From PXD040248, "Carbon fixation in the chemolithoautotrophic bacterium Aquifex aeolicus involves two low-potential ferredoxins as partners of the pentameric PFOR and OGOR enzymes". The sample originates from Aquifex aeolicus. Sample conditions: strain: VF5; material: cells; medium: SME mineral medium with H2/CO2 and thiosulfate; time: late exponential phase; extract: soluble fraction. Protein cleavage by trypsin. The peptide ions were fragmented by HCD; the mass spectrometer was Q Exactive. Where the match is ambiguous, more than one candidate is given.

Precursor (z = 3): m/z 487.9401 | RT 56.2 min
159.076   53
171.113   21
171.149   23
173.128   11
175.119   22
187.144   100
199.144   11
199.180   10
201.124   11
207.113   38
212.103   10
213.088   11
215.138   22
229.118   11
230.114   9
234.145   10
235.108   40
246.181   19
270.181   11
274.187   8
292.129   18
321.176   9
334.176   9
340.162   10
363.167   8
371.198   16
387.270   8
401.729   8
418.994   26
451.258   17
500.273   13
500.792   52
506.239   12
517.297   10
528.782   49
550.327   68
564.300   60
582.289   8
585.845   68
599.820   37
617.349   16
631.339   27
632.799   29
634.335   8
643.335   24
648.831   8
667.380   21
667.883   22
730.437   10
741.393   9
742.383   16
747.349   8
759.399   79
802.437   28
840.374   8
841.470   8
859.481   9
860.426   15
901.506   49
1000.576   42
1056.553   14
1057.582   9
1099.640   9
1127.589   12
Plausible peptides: {"GAYAVVVERPVSSK": "99%"}
Precursor error: -0.2 ppm
Bond coverage: 9 of 13
Protein match: UDP-N-acetylmuramoyl-L-alanyl-D-glutamate--2,6-diaminopimelate ligase (murE, O67631)
Precursor neutral mass: 1460.798 Da
Order not shown by the fragments: G1-A2, E8-R9, P10-V11, S13-K14
Annotation:
| m/z | ion |
|---|---|
| 585.845 | y11^2 |
| 550.327 | y10^2 |
| 500.792 | y9^2 |
| 901.506 | y8 |
| 1000.576 | y9 |
| 802.437 | y7 |
| 667.883 | y12^2 M+1 |
| 667.380 | y12^2 |
| 292.129 | b3 |
| 451.258 | y8^2 |
| 500.273 | y5-NH3 |
| 270.181 | internal-AVV |
| 234.145 | y2 |
| 517.297 | y5 |
| 1099.640 | y10 |
| 334.176 | internal-YAV |
| 321.176 | y3 |
| 363.167 | b4 |
| 401.729 | y7^2 |